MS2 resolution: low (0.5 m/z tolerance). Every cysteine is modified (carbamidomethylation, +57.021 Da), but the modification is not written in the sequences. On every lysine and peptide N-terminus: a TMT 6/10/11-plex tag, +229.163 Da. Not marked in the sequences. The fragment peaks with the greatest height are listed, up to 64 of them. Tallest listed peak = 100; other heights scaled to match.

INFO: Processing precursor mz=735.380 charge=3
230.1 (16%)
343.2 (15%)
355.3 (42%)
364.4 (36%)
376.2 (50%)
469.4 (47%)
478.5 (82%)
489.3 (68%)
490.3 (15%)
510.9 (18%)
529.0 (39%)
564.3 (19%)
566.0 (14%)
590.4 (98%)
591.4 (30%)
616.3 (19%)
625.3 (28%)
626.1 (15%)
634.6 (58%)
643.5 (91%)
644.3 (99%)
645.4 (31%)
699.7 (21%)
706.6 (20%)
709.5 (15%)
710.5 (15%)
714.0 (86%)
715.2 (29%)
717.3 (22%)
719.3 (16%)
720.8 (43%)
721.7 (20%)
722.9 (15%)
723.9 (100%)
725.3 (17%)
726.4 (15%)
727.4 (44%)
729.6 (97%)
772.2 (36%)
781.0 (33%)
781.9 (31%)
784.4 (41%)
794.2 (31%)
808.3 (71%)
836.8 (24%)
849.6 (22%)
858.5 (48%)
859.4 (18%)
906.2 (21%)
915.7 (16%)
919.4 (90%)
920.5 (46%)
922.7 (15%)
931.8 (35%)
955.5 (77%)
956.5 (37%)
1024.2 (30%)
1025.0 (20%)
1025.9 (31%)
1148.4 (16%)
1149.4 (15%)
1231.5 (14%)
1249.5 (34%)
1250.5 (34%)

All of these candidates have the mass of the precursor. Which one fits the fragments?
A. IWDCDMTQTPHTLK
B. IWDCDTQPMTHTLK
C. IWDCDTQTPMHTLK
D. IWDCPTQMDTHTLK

C
b and y ions with a match: 14 for A, 15 for B, 18 for C and 12 for D.

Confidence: very strong, 99%
Fragment matches: 343.2 is b1+, 364.4 is y4++, 376.2 is y1+, 478.5 is y6++, 489.3 is y2+, 490.3 is y2+ M+1, 510.9 is b6++, 529.0 is y7++, 566.0 is b7-H2O++, 590.4 is y3+, 591.4 is y3+ M+1, 616.3 is a3+ or b8-H2O++, 625.3 is b8++, 643.5 is y9++, 644.3 is b3+, 645.4 is b3+ M+1, 709.5 is y4-H2O+, 727.4 is y4+, 729.6 is parent-H2O+++, 781.0 is y11++, 808.3 is b11++, 858.5 is y5+ or b12++, 919.4 is b5+, 920.5 is b5+ M+1, 931.8 is y13++, 955.5 is y6+, 956.5 is y6+ M+1, 1148.4 is b7+, 1149.4 is b7+ M+1, 1249.5 is b8+